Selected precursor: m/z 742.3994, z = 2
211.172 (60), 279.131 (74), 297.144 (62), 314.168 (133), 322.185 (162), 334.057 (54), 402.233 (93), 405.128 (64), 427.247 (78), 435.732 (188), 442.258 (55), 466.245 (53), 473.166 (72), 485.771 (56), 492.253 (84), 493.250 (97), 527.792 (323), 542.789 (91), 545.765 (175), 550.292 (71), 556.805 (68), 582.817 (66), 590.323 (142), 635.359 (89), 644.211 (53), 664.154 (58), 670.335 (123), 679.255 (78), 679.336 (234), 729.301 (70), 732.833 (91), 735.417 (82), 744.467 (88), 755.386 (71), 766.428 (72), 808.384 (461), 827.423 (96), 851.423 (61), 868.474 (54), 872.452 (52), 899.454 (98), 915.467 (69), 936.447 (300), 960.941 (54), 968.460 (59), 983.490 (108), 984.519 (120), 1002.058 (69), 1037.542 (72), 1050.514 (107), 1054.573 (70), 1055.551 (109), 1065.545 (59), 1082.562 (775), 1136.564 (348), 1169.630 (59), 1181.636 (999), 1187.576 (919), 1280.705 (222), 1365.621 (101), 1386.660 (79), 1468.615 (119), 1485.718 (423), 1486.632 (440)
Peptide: ALEIYQHQVVVAN 99%
Mods: none
Intensity explained: 30%
Cleavages seen: 8 of 12
Taxon: Homo sapiens
Peptide ends: one end was not made by the enzyme
Order taken from the database: A1-E3, H7-Q8, A12-N13
Labelled peaks: y4 (402.23) | y7 +HQV (766.43) | b3 +ALE (314.17) | b4 +I (427.25) | b5 +Y (590.32) | b8 +QHQ (983.49) | b8 2+ (492.25) | b9 +V (1082.56) | b10 +V (1181.64) | b11 +V (1280.71) | b9-NH3 (1065.55) | b10-NH3 2+ (582.82) | a9 (1054.57) | int QHQV (493.25)

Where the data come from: Species sampled: Homo sapiens. The enzyme used for digestion was trypsin. The peptides were measured on timsTOF Pro. The peak lists were processed by MaxQuant, which moves fragments of known charge to their 1+ m/z.